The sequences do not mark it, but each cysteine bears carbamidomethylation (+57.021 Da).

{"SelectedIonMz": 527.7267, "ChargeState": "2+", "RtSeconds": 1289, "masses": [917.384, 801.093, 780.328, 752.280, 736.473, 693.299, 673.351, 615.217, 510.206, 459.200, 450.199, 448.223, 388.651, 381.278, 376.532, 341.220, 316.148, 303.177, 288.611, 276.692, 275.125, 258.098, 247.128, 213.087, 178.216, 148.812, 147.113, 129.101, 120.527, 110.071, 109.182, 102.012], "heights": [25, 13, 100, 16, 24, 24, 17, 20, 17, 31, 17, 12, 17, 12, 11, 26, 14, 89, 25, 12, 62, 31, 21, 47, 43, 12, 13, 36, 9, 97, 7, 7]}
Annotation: 303.177 y2 | 693.299 y6 | 780.328 y7 | 917.384 y8 | 459.200 y8²⁺ | 275.125 b2 | 752.280 b7 | 450.199 y8-H2O²⁺ | 247.128 a2 | 110.071 immonium H
Peptide call: HHSGSMDQR - 98%
PTMs: none
Calculated monoisotopic mass: 1053.4410 Da
Precursor mass error: -2.1 ppm
Matched intensity: 53%
Bond coverage: 4 of 8
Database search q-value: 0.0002
Protein match: 1-phosphatidylinositol 4,5-bisphosphate phosphodiesterase delta-1 (PLCD1, P51178)
Protein positions: 130-138
Taxon: Homo sapiens
Stretches of unproven order: G4-D7, Q8-R9

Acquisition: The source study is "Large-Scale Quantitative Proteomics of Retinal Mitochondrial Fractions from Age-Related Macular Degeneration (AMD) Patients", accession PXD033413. The sample under study is from Homo sapiens. Conditions of this sample: material: retinal pigment epithelium, organelle-enriched fraction; clinical group: no AMD (Minnesota Grading System stage 1). Cleaved with trypsin. The peptides were measured on Orbitrap Fusion Lumos.